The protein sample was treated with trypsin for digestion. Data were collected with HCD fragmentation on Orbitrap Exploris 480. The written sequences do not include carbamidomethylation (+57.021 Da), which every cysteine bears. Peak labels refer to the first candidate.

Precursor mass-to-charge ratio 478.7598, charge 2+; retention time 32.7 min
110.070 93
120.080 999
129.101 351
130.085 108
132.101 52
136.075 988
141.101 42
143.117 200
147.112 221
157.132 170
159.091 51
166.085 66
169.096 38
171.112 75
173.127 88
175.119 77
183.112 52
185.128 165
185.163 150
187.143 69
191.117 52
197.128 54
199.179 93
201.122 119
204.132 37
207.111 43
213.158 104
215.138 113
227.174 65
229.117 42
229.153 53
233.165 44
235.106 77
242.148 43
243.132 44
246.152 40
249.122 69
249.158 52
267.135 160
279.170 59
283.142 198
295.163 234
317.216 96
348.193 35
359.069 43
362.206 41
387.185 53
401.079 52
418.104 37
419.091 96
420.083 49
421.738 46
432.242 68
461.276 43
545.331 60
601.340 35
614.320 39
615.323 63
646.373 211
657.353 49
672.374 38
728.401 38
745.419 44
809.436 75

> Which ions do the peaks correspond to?
147.112 is y1 +K, 317.216 is y3 +AV, 432.242 is y4 +D, 545.331 is y5 +I, 646.373 is y6 +T, 809.436 is y7 +Y, 129.101 is y1-H2O, 130.085 is y1-NH3, 229.153 is y2-NH3, 283.142 is a2, 143.117 is internal AV-CO, 171.112 is internal AV, 187.143 is internal TI-CO, 197.128 is internal TI-H2O, 201.122 is internal ID-CO, 215.138 is internal TI, 229.117 is internal ID, 120.080 is imm. F, 136.075 is imm. Y

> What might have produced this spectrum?
FYTIDAVK
Est. probability: 0.99